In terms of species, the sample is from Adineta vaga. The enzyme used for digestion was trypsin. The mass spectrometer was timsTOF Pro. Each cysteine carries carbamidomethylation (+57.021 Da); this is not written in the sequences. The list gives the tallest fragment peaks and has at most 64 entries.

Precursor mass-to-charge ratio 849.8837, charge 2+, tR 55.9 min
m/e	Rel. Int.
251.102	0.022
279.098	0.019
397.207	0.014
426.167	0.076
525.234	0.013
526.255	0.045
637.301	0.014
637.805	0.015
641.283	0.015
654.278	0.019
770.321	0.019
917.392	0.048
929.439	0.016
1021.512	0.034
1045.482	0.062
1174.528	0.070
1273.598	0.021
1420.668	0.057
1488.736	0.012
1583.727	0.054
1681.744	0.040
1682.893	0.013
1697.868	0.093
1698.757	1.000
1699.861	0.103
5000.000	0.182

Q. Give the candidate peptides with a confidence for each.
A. DYFVEKFEDESYK [very high]

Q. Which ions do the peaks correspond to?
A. 251.102: a(2), 279.098: b(2), 397.207: y(3), 426.167: b(3), 525.234: b(4), 526.255: y(4), 637.301: y(10)^2, 637.805: y(10)^2 13C, 641.283: y(5), 654.278: b(5), 770.321: y(6), 917.392: y(7), 929.439: b(7), 1045.482: y(8), 1174.528: y(9), 1273.598: y(10), 1420.668: y(11), 1583.727: y(12), 1698.757: precursor

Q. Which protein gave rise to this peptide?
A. Calreticulin (EDS130_LOCUS15346, A0A814HF52, Adineta ricciae), residues 21 to 33 (other genes whose proteins hold it: 4).